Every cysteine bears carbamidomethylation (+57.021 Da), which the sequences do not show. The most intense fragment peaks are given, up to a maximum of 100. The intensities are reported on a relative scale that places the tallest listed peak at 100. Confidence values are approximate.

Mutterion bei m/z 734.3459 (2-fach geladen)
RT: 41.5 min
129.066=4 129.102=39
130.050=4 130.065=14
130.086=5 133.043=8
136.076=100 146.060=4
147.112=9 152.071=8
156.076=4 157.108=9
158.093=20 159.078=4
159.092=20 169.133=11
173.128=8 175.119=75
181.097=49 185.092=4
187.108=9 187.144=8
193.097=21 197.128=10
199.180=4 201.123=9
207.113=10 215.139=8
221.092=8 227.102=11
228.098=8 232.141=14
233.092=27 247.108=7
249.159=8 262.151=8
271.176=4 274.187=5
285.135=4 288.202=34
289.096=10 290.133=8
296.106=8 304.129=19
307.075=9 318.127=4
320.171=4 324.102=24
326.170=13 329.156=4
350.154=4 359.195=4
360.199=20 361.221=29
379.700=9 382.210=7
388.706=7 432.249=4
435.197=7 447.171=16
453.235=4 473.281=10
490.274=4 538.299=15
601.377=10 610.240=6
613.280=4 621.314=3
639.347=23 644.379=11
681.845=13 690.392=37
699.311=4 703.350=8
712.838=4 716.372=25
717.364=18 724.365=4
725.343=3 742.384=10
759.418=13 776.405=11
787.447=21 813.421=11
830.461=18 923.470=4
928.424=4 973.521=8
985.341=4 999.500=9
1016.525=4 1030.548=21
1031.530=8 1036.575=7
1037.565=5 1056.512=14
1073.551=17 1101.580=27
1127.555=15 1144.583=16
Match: YCAGWADK[Carbamyl]IQGR
Match probability: 85%
Chemical formula: C63H94N20O19S
Precursor mass error: +3.2 ppm
Intensity explained: 36%
Backbone bonds with an ion: 10 of 11
Protein: Aldehyde dehydrogenase 1A1 (ALDH1A1, P00352)
Position in protein: 132-143
Species: Homo sapiens
Observed mass: 1466.677 Da
Peak assignments: imm. Y at 136.076, y1 at 175.119, b2 at 324.102, imm. W at 159.092, y3 at 360.199, y1-NH3 at 158.093, y7 at 830.461, y9 at 1073.551, y10 at 1144.583, y10-NH3 at 1127.555, y2 at 232.141, y9-NH3 at 1056.512, y6 at 759.418, y7-NH3 at 813.421, y5 at 644.379, int CAG at 289.096, y4 at 473.281, y6-NH3 at 742.384, y1-H2O at 157.108, y8-NH3 at 999.500, a2 at 296.106, imm. C(cam) at 133.043, y8 at 1016.525, precursor-H2O^2+ at 725.343

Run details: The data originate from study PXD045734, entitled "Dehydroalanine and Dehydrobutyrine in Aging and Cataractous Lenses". The sample comes from Homo sapiens. Sample conditions: material: lens fiber cells; extract: urea-insoluble fraction; lens region: cortex. Digested with trypsin. The instrument was Q Exactive, and the fragmentation method was HCD.